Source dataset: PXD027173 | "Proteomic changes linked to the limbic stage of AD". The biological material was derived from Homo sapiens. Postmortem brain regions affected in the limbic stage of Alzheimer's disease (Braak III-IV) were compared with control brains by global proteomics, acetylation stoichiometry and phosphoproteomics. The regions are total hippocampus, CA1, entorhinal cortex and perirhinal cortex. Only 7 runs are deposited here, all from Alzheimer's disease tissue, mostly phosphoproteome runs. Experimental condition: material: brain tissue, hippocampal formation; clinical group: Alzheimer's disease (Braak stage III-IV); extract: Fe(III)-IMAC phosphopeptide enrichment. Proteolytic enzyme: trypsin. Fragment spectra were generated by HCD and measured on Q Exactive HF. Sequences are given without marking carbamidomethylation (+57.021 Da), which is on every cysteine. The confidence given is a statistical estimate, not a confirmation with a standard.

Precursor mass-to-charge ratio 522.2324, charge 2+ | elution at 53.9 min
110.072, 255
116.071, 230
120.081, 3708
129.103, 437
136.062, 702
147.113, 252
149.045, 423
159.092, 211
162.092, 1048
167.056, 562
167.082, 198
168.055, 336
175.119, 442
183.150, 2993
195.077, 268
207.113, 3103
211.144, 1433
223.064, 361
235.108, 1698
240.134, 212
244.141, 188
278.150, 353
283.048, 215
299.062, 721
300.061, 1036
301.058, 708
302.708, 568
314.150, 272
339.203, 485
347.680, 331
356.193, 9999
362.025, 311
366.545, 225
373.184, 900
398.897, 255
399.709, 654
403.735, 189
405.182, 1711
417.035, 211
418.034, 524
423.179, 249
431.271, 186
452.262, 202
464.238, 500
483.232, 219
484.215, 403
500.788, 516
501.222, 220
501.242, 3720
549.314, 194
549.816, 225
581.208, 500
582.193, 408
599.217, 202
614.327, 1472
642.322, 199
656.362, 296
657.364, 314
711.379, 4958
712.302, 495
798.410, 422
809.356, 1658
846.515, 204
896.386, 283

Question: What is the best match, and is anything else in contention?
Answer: {"FSPIQES[+79.9663]R": 0.99}

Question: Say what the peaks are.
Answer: Imm-F = 120.081 | y1+ = 175.119 | int. PI-CO = 183.150 | a2+ = 207.113 | int. PI = 211.144 | b2+ = 235.108 | y2-H3PO4+ = 244.141 | b3-H2O+ = 314.150 | int. PIQ = 339.203 | y6-H3PO4++ = 356.193 | y3-H3PO4+ = 373.184 | y7-H3PO4++ = 399.709 | y6++ = 405.182 | y4-H3PO4+ = 501.242 | y4-H2O+ = 581.208 | y4-NH3+ = 582.193 | y4+ = 599.217 | y5-H3PO4+ = 614.327 | y6-H3PO4+ = 711.379 | y5+ = 712.302 | y7-H3PO4+ = 798.410 | y6+ = 809.356 | y7+ = 896.386

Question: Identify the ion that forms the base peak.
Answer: Ion y6-H3PO4++ is the peak at m/z 356.193: the last 6 residues (PIQESR), charge 2+ after loss of phosphoric acid.